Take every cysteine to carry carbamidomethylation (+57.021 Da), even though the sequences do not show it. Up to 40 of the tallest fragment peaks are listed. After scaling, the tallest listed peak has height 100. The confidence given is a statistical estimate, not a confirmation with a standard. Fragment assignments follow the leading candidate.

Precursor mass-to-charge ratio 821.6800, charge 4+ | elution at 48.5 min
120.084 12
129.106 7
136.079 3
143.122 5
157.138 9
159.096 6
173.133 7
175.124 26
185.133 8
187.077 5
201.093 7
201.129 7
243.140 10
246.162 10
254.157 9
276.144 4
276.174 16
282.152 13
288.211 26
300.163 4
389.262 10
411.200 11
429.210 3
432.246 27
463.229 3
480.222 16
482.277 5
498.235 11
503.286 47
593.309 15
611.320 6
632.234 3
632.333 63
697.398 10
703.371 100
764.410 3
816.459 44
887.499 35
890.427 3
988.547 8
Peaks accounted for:
593.309,y(11)-H2O 2+
What it could be:
1. PTVVPGGDLAKVQRAVCMLSNTTAIAEAWAR as its M+1 isotope, 0.25
2. PTVVPGGDLAKVQRAVCMLSN(deam)TTAIAEAWAR, 0.10
3. PTVVPGGDLAKVQ(deam)RAVCMLSNTTAIAEAWAR, 0.05
Neutral mass: 3282.691 Da (M+1 peak)

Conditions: Material from Homo sapiens was analysed. Precursor fragmentation: HCD.